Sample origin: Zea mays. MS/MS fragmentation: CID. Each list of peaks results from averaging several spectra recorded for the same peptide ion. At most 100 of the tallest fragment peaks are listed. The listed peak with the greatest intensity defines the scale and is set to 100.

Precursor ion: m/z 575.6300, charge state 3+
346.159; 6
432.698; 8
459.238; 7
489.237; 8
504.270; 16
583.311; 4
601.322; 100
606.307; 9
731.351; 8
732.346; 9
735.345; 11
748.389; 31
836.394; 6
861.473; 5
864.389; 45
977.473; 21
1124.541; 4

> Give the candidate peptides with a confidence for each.
AHHLFEEIFPSIER (confident, 99%)

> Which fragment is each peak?
  346.159 b3
  432.698 b7^2
  459.238 b4
  489.237 b8^2
  504.270 y4
  583.311 y5-H2O
  601.322 y5
  606.307 b5
  735.345 b6
  748.389 y6
  836.394 a7
  861.473 y7
  864.389 b7
  977.473 b8
  1124.541 b9

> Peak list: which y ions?
y4, y5, y6 and y7.

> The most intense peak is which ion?
For m/z 601.322, the assignment is y5: the last 5 residues (PSIER), charge 1+.

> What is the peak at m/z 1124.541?
What appears at m/z 1124.541 is b9, namely the first 9 residues (AHHLFEEIF), charge 1+.

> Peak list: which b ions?
b3, b4, b5, b6, b7, b8 and b9.